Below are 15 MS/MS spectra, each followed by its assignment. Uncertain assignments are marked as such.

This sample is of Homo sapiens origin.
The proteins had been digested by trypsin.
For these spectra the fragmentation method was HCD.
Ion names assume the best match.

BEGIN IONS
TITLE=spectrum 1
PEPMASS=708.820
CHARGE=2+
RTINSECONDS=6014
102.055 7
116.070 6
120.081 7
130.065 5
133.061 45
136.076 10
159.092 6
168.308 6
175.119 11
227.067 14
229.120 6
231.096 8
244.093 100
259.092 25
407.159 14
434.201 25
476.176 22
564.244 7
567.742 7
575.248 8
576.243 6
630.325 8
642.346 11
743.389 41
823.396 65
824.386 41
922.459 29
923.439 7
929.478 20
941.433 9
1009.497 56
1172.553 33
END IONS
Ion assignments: 175.119 is y1 +R; 434.201 is y4 +SGD; 823.396 is y7 +IFE; 922.459 is y8 +V; 1009.497 is y9 +S; 1172.553 is y10 +Y; 244.093 is b2 +DQ; 407.159 is b3 +Y; 227.067 is b2-NH3; 476.176 is b4-H2O; 575.248 is b5-H2O; 102.055 is Imm-E; 120.081 is Imm-F; 136.076 is Imm-Y
Match: DQYSVIFESGDR picked at isotope +1 (confidence 0.90)
Molecular formula: C61H90N16O23 | Theoretical neutral mass: 1414.6365 Da | Backbone bonds with an ion: 6 of 11

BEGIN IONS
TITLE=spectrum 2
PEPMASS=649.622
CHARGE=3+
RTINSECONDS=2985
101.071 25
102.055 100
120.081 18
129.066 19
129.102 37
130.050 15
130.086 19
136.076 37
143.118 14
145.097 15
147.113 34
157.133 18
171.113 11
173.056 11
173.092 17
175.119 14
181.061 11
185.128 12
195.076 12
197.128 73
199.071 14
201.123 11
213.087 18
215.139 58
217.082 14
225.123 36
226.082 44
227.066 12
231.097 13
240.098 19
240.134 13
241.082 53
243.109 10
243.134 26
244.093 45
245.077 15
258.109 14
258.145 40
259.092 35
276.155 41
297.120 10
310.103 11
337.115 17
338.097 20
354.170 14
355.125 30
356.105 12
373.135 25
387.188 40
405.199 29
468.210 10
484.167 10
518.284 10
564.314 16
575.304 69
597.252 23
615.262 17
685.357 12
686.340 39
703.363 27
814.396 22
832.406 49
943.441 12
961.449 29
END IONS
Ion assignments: 147.113 is y1 +K; 276.155 is y2 +E; 405.199 is y3 +E; 518.284 is y4 +L; 575.304 is y5 +G; 703.363 is y6 +Q; 832.406 is y7 +E; 961.449 is y8 +E; 243.134 is b2 +EL; 615.262 is b5 +ENE; 129.102 is y1-H2O; 130.086 is y1-NH3; 258.145 is y2-H2O; 387.188 is y3-H2O; 685.357 is y6-H2O; 686.340 is y6-NH3; 814.396 is y7-H2O; 943.441 is y8-H2O; 225.123 is b2-H2O; 354.170 is b3-H2O; 468.210 is b4-H2O; 597.252 is b5-H2O; 102.055 is a1; 215.139 is a2; 143.118 is int. GL-CO; 171.113 is int. GL; 226.082 is int. EN-H2O; 231.097 is int. EE-CO; 240.098 is int. QE-H2O; 241.082 is int. EE-H2O; 243.109 is int. NQ; 244.093 is int. EN; 258.109 is int. QE; 259.092 is int. EE; 355.125 is int. ENE-H2O; 373.135 is int. ENE; 101.071 is Imm-Q
Match: ELENEENQEEQGLEEK (confidence 0.99)
Molecular formula: C78H123N21O37 | Theoretical neutral mass: 1945.8389 Da | Backbone bonds with an ion: 10 of 15

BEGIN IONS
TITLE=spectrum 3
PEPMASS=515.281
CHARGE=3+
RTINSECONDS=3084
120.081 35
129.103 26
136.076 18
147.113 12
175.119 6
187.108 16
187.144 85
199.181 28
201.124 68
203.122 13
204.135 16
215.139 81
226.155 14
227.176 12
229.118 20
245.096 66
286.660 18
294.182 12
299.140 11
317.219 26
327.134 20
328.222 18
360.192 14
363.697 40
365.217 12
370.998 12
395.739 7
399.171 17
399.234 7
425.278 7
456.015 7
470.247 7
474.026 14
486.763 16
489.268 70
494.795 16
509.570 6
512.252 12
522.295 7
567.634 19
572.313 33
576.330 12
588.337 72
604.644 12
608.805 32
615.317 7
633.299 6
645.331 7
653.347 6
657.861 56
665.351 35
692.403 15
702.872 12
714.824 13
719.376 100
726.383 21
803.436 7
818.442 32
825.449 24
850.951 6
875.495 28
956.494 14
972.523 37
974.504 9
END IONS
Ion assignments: 147.113 is y1 +K; 204.135 is y2 +G; 317.219 is y3 +I; 489.268 is y5 +GD; 588.337 is y6 +V; 719.376 is y7 +M; 360.192 is y7++; 818.442 is y8 +V; 972.523 is y10 +PG; 486.763 is y10++; 608.805 is y12++ +PM[+15.9949]; 665.351 is y13++ +L; 215.139 is b2 +TL; 328.222 is b3 +L; 425.278 is b4 +P; 572.313 is b5 +M[+15.9949]; 726.383 is b7 +PG; 825.449 is b8 +V; 956.494 is b9 +M; 129.103 is y1-H2O; 187.108 is y2-NH3; 187.144 is a2; 199.181 is int. LL-CO; 201.124 is int. DI-CO; 227.176 is int. LL; 229.118 is int. DI; 245.096 is int. PM[+15.9949]; 399.171 is int. PM[+15.9949]PG
Match: TLLPM[+15.9949]PGVMVGDIGK (confidence 0.99)
Molecular formula: C68H118N16O20S2 | Theoretical neutral mass: 1542.8150 Da | Backbone bonds with an ion: 11 of 14

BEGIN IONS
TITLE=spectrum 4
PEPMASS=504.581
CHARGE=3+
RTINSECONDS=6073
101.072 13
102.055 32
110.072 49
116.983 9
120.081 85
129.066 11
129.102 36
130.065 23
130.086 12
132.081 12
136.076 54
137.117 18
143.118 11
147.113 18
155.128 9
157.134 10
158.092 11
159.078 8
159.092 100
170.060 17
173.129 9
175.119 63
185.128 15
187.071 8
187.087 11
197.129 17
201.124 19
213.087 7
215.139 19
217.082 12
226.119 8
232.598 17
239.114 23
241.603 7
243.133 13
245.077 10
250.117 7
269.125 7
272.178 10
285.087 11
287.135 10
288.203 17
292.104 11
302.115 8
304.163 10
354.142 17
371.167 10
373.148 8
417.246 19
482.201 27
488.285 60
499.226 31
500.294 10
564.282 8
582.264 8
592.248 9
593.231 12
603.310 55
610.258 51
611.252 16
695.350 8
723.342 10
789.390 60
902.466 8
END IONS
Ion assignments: 175.119 is y1 +R; 304.163 is y2 +E; 417.246 is y3 +L; 488.285 is y4 +A; 603.310 is y5 +D; 789.390 is y6 +W; 902.466 is y7 +I; 239.114 is b2 +HT; 354.142 is b3 +D; 482.201 is b4 +Q; 241.603 is b4++; 610.258 is b5 +Q; 723.342 is b6 +I; 158.092 is y1-NH3; 287.135 is y2-NH3; 232.598 is b4-H2O++; 592.248 is b5-H2O; 593.231 is b5-NH3; 582.264 is a5; 695.350 is a6; 157.134 is int. AL-CO; 159.078 is int. DA-CO; 185.128 is int. AL; 187.071 is int. DA; 215.139 is int. LE-CO; 217.082 is int. TD; 243.133 is int. LE; 302.115 is int. WD; 373.148 is int. WDA; 101.072 is Imm-Q; 102.055 is Imm-E; 110.072 is Imm-H; 159.092 is Imm-W
Match: HTDQQIWDALER (confidence 0.99)
Molecular formula: C65H98N20O22 | Theoretical neutral mass: 1510.7165 Da | Backbone bonds with an ion: 10 of 11

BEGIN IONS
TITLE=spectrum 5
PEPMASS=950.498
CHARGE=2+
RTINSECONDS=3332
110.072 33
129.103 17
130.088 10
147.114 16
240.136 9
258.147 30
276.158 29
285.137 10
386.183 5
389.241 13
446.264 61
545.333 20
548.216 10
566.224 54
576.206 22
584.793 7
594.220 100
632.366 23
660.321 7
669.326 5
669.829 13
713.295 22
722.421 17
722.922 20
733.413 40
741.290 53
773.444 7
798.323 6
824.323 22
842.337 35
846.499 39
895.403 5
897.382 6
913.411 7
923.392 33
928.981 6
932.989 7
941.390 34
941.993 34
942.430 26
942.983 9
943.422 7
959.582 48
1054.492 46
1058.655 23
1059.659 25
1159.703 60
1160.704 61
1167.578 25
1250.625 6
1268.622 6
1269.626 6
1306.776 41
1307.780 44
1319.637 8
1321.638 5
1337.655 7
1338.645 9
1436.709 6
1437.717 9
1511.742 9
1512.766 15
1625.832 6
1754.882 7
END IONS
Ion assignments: 147.114 is y1 +K; 276.158 is y2 +E; 389.241 is y3 +L; 446.264 is y4 +G; 545.333 is y5 +V; 632.366 is y6 +S; 733.413 is y7 +T; 846.499 is y8 +I; 959.582 is y9 +I; 1058.655 is y10 +V; 1159.703 is y11 +T; 1306.776 is y12 +F; 722.421 is y13++ +H; 594.220 is b5; 741.290 is b6 +F; 842.337 is b7 +T; 1054.492 is b9 +VI; 1167.578 is b10 +I; 1268.622 is b11 +T; 1511.742 is b14 +SVG; 129.103 is y1-H2O; 130.088 is y1-NH3; 258.147 is y2-H2O; 576.206 is b5-H2O; 824.323 is b7-H2O; 923.392 is b8-H2O; 1250.625 is b11-H2O; 1337.655 is b12-H2O; 669.326 is b12-H2O++; 1436.709 is b13-H2O; 566.224 is a5; 713.295 is a6; 285.137 is int. HF; 386.183 is int. THF; 110.072 is Imm-H; 722.922 is y13++ 13C; 1059.659 is y10 13C; 1160.704 is y11 13C; 1269.626 is b11 13C; 1307.780 is y12 13C; 1437.717 is b13-H2O 13C
Match: [-17.0265]-QDETHFTVIITSVGLEK (confidence 0.99)
Molecular formula: C85H134N20O29 | Theoretical neutral mass: 1898.9626 Da | Backbone bonds with an ion: 13 of 16

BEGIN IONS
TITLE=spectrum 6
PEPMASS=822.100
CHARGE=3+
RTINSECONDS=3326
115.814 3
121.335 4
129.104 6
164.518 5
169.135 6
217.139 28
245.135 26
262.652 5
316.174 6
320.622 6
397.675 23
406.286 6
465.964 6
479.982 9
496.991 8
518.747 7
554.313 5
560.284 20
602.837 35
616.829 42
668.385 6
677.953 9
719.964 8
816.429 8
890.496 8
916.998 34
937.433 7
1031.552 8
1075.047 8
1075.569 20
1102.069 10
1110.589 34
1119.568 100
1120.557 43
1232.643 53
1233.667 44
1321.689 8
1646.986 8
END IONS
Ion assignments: 890.496 is y8; 916.998 is y16++; 1031.552 is y18++ +TQ; 1110.589 is y20++ +AS; 245.135 is b2 +LM; 316.174 is b3 +A; 1119.568 is b10; 560.284 is b10++; 1232.643 is b11 +I; 616.829 is b11++; 129.104 is y1-H2O; 1102.069 is y20-NH3++; 217.139 is a2; 816.429 is precursor-NH3+++
Match: LMASTQPFKDIINN[+0.9840]TSLAELEK (confidence 0.45); alternatively LMASTQPFKDIIN[+0.9840]NTSLAELEK (confidence 0.45)

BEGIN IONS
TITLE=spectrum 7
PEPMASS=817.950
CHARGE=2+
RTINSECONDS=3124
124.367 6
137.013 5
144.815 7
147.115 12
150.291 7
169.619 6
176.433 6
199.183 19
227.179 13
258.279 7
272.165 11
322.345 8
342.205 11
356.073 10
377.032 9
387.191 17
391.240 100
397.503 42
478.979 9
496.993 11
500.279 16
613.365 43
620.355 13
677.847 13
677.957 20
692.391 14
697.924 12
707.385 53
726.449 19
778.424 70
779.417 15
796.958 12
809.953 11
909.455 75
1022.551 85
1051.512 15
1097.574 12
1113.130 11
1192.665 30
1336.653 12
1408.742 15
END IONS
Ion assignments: 147.115 is y1 +K; 391.240 is y3 +PF; 620.355 is y5 +TQ; 707.385 is y6 +S; 778.424 is y7 +A; 909.455 is y8 +M; 1022.551 is y9 +L; 1192.665 is y10 +K[+42.0106]; 1408.742 is y12 +DT; 227.179 is b2 +LL; 342.205 is b3 +D; 613.365 is b5 +TK[+42.0106]; 726.449 is b6 +L; 199.183 is a2; 272.165 is int. TK[+42.0106]; 387.191 is int. DTK[+42.0106]; 500.279 is int. LDTK[+42.0106]
Match: LLDTK[+42.0106]LMASTQPFK (confidence 0.99)
Molecular formula: C74H123N17O22S | Theoretical neutral mass: 1633.8749 Da | Backbone bonds with an ion: 10 of 13

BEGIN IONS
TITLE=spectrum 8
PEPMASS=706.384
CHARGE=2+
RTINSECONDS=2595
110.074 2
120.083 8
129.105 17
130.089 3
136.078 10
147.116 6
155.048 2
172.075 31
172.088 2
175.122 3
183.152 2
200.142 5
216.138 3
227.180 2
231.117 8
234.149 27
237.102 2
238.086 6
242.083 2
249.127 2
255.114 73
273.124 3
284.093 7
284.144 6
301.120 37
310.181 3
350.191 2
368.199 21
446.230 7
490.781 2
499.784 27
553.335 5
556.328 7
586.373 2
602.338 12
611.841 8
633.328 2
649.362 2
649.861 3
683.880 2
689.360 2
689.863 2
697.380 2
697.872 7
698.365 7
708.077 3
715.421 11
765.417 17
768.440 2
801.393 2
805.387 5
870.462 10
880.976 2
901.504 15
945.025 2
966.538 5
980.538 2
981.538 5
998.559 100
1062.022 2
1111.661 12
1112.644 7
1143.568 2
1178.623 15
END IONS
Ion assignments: 147.116 is y1 +K; 234.149 is y2 +S; 446.230 is y4 +PD; 602.338 is y5 +R; 715.421 is y6 +L; 901.504 is y7 +W; 998.559 is y8 +P; 499.784 is y8++; 1111.661 is y9 +L; 556.328 is y9++; 697.380 is b6; 129.105 is y1-H2O; 130.089 is y1-NH3; 216.138 is y2-H2O; 980.538 is y8-H2O; 981.538 is y8-NH3; 490.781 is y8-H2O++; 553.335 is int. PWLR; 765.417 is int. PWLRPD
Match: [+43.0058]-SGLLPWLRPDSK (confidence 0.99)
Molecular formula: C64H102N18O18 | Theoretical neutral mass: 1410.7619 Da | Backbone bonds with an ion: 8 of 11

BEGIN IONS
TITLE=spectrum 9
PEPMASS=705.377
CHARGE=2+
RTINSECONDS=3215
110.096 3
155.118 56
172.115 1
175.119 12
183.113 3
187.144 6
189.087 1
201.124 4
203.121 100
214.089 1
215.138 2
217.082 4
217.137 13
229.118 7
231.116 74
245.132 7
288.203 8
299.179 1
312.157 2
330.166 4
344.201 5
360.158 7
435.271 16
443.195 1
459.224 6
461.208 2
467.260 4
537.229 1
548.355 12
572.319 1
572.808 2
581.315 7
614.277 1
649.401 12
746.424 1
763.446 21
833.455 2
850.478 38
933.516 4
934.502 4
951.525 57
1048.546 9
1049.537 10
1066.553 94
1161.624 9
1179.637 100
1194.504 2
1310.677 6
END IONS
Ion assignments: 175.119 is y1 +R; 288.203 is y2 +L; 435.271 is y3 +F; 548.355 is y4 +L; 649.401 is y5 +T; 763.446 is y6 +N; 850.478 is y7 +S; 951.525 is y8 +T; 1066.553 is y9 +D; 1179.637 is y10 +L; 1310.677 is y11 +M; 231.116 is b2 +VM; 344.201 is b3 +L; 459.224 is b4 +D; 746.424 is y6-NH3; 833.455 is y7-NH3; 933.516 is y8-H2O; 934.502 is y8-NH3; 467.260 is y8-H2O++; 1048.546 is y9-H2O; 1161.624 is y10-H2O; 581.315 is y10-H2O++; 203.121 is a2; 187.144 is int. TL-CO; 189.087 is int. TS; 201.124 is int. LD-CO; 215.138 is int. TL; 217.082 is int. DT; 217.137 is int. ML-CO; 229.118 is int. LD; 245.132 is int. ML; 312.157 is int. LDT-H2O; 330.166 is int. LDT; 360.158 is int. MLD; 461.208 is int. MLDT
Match: VMLDTSNTLFLR (confidence 0.99)
Molecular formula: C62H104N16O19S | Theoretical neutral mass: 1408.7384 Da | Backbone bonds with an ion: 11 of 11

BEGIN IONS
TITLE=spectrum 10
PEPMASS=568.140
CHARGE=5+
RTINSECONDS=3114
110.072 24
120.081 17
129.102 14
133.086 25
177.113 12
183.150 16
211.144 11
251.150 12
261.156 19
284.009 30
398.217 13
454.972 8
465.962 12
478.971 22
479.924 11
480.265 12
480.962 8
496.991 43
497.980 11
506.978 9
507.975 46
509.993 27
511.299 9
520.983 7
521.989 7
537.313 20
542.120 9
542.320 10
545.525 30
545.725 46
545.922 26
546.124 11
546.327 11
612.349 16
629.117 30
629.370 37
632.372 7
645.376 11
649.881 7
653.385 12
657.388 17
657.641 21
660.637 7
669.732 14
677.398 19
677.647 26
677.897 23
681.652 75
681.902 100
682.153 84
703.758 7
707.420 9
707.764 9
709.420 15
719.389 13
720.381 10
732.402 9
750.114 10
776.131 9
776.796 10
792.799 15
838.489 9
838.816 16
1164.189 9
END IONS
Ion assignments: 261.156 is y2 +NK; 398.217 is y3 +H; 511.299 is y4 +L; 612.349 is y5 +T; 669.732 is y17+++; 707.420 is y18+++ +L; 750.114 is y19+++ +Q; 792.799 is y20+++ +Q; 838.489 is y21+++ +H; 545.525 is y23^5 +PL; 211.144 is b2 +LP; 709.420 is b18+++; 776.131 is b20+++ +VT; 129.102 is y1-H2O; 183.150 is a2; 110.072 is Imm-H; 120.081 is Imm-F; 545.725 is y23^5 13C; 545.922 is y23^5 13C2; 546.124 is y23^5 13C3; 838.816 is y21+++ 13C
Match: LPLHQQLLLFLRVREAPTVTLHNK (confidence 0.90)
Molecular formula: C131H218N38O32 | Theoretical neutral mass: 2835.6599 Da | Backbone bonds with an ion: 12 of 23

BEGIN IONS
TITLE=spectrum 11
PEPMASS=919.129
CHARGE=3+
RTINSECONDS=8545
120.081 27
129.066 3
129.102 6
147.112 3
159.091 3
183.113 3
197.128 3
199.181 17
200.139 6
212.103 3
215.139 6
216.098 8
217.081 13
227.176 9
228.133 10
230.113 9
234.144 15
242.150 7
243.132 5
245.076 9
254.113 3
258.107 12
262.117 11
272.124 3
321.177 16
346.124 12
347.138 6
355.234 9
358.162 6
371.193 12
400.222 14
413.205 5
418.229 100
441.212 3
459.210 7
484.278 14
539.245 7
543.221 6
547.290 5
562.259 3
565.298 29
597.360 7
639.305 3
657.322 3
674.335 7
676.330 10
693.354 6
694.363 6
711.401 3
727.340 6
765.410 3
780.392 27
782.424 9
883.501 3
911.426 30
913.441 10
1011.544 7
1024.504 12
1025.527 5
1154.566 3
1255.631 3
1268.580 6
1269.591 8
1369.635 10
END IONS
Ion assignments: 147.112 is y1 +K; 234.144 is y2 +S; 321.177 is y3 +S; 418.229 is y4 +P; 565.298 is y5 +F; 693.354 is y6 +Q; 780.392 is y7 +S; 911.426 is y8 +M; 1024.504 is y9 +I; 1268.580 is y11 +DE; 1369.635 is y12 +T; 227.176 is b2 +LL; 355.234 is b3 +Q; 484.278 is b4 +E; 597.360 is b5 +L; 711.401 is b6 +N; 1011.544 is b9 +ATQ; 129.102 is y1-H2O; 400.222 is y4-H2O; 547.290 is y5-H2O; 676.330 is y6-NH3; 765.410 is b7-NH3; 1255.631 is b11-NH3; 199.181 is a2; 197.128 is int. IT-H2O; 200.139 is int. LN-CO; 212.103 is int. TQ-H2O; 215.139 is int. IT; 216.098 is int. SQ; 217.081 is int. TD; 228.133 is int. LN; 230.113 is int. TQ; 242.150 is int. LQ; 243.132 is int. EL; 245.076 is int. DE; 254.113 is int. PSS-H2O; 258.107 is int. QE; 262.117 is int. FN; 272.124 is int. PSS; 346.124 is int. TDE; 347.138 is int. MSQ; 358.162 is int. DEI; 371.193 is int. LQE; 459.210 is int. ITDE; 120.081 is Imm-F; 694.363 is y6 13C; 1269.591 is y11 13C
Match: LLQELNATQFNITDEIMSQFPSSK picked at isotope +1 (confidence 0.90)
Molecular formula: C121H192N30O41S | Theoretical neutral mass: 2753.3582 Da | Backbone bonds with an ion: 17 of 23

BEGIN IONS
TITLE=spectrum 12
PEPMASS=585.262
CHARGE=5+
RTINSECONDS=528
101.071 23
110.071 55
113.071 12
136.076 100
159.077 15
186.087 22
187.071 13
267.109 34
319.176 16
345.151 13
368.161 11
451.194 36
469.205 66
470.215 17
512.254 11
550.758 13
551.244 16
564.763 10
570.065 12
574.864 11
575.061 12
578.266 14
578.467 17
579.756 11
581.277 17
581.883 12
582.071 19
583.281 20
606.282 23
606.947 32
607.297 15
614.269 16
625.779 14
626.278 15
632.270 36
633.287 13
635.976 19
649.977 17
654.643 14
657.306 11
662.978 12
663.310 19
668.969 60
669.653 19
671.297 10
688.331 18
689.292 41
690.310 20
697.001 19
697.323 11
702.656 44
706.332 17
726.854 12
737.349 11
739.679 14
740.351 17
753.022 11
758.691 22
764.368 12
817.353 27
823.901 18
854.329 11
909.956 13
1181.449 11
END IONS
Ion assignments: 319.176 is y3 +GSR; 583.281 is y17+++; 606.947 is y18+++ +A; 668.969 is y20+++ +GE; 702.656 is y21+++ +T; 267.109 is b2 +HE; 368.161 is b3 +T; 469.205 is b4 +T; 632.270 is b5 +Y; 689.292 is b6 +G; 345.151 is b6++; 817.353 is b7 +Q; 688.331 is y6-NH3; 451.194 is b4-H2O; 614.269 is b5-H2O; 159.077 is int. TG; 186.087 is int. GQ; 187.071 is int. GE; 101.071 is Imm-Q; 110.071 is Imm-H; 136.076 is Imm-Y
Match: HETTYGQTGEATGHGHSGHGQSTQ[+0.9840]RGSR (confidence 0.40); alternatively HETTYGQTGEATGHGHSGHGQ[+0.9840]STQRGSR (confidence 0.35); alternatively HETTYGQTGEATGHGHSGHGQSTQRGSR picked at isotope +1 (confidence 0.10)

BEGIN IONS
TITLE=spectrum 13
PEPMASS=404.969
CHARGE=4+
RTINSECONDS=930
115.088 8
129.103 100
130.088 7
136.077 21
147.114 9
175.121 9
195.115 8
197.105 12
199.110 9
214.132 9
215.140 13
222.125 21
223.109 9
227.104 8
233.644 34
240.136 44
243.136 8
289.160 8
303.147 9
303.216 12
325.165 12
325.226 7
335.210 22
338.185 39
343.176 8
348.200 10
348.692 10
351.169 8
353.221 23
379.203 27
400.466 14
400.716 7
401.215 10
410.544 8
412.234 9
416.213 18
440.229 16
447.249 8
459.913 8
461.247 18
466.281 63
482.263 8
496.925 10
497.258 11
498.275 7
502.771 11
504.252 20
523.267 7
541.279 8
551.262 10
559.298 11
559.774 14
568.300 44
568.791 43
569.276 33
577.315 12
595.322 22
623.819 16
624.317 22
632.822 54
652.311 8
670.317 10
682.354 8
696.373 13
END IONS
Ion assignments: 147.114 is y1 +K; 303.216 is y2 +R; 466.281 is y3 +Y; 233.644 is y3++; 595.322 is y4 +E; 696.373 is y5 +T; 348.692 is y5++; 568.300 is y9++; 379.203 is y9+++; 632.822 is y10++ +E; 459.913 is y11+++ +L; 240.136 is b2 +[-17.0265]-QK; 353.221 is b3 +L; 482.263 is b4 +E; 348.200 is b6++ +GR; 461.247 is b8++ +PE; 129.103 is y1-H2O; 130.088 is y1-NH3; 577.315 is y4-H2O; 289.160 is y4-H2O++; 559.298 is y9-H2O++; 623.819 is y10-H2O++; 222.125 is b2-H2O; 223.109 is b2-NH3; 335.210 is b3-H2O; 502.771 is b9-H2O++; 325.226 is a3; 400.466 is precursor-H2O++++; 400.716 is precursor-NH3++++; 199.110 is int. PE-CO; 214.132 is int. GR; 215.140 is int. LE-CO; 227.104 is int. PE; 243.136 is int. LE; 325.165 is int. EGR-H2O; 343.176 is int. EGR; 440.229 is int. EGRP; 136.077 is Imm-Y; 624.317 is y10-H2O++ 13C
Match: [-17.0265]-QKLEGRPETEYRK (confidence 0.99)
Molecular formula: C70H113N21O23 | Theoretical neutral mass: 1615.8318 Da | Backbone bonds with an ion: 9 of 12

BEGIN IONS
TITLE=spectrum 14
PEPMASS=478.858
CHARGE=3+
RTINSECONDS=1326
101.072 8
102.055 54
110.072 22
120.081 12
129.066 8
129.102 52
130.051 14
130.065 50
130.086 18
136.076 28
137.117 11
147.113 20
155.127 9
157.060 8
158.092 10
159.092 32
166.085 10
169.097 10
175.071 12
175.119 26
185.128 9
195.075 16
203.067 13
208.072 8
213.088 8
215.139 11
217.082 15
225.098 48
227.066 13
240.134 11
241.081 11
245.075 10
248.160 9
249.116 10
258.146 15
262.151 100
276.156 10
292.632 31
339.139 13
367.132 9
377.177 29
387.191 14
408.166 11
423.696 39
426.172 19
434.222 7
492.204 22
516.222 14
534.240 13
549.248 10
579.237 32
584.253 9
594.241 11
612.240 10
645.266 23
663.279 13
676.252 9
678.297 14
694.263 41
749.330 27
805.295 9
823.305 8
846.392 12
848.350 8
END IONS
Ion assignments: 175.119 is y1 +R; 262.151 is y2 +S; 377.177 is y3 +D; 492.204 is y4 +D; 579.237 is y5 +S; 694.263 is y6 +N[+0.9840]; 823.305 is y7 +E; 225.098 is b2 +SH; 339.139 is b3 +N; 426.172 is b4 +S; 158.092 is y1-NH3; 676.252 is y6-H2O; 805.295 is y7-H2O; 408.166 is b4-H2O; 594.241 is b5-H2O; 102.055 is Imm-E; 110.072 is Imm-H; 159.092 is Imm-W
Match: SHNSWEN[+0.9840]SDDSR (confidence 0.99)
Molecular formula: C56H79N19O26 | Theoretical neutral mass: 1433.5444 Da | Backbone bonds with an ion: 10 of 11

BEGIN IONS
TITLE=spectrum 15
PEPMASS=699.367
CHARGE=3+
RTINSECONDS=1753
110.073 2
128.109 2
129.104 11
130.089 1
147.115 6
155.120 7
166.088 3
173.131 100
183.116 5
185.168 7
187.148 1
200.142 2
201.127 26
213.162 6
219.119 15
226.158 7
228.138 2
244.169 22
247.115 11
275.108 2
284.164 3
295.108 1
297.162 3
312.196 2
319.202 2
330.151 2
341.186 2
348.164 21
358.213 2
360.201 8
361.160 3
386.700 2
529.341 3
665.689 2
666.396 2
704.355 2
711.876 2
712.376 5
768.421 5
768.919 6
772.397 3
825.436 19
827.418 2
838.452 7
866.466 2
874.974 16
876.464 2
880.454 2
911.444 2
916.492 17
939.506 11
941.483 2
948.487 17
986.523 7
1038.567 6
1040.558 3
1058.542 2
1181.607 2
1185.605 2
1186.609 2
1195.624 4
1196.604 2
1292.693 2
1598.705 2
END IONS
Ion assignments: 147.115 is y1 +K; 244.169 is y2 +P; 358.213 is y3 +N; 1058.542 is y9; 768.421 is y13++; 825.436 is y14++ +N; 874.974 is y15++ +V; 948.487 is y16++ +M[+15.9949]; 665.689 is y17+++ +V; 201.127 is b2 +TV; 348.164 is b3 +M[+15.9949]; 711.876 is b12++; 129.104 is y1-H2O; 130.089 is y1-NH3; 226.158 is y2-H2O; 341.186 is y3-NH3; 866.466 is y15-NH3++; 916.492 is y16-CH4SO++; 183.116 is b2-H2O; 284.164 is b3-CH4SO; 330.151 is b3-H2O; 173.131 is a2; 200.142 is int. NL-CO; 219.119 is int. VM[+15.9949]-CO; 228.138 is int. NL; 247.115 is int. VM[+15.9949]; 361.160 is int. M[+15.9949]VN; 110.073 is Imm-H; 768.919 is y13++ 13C
Match: TVM[+15.9949]VNLNIHNRNTNTNPK (confidence 0.90)
Molecular formula: C86H146N30O29S | Theoretical neutral mass: 2095.0593 Da | Backbone bonds with an ion: 10 of 17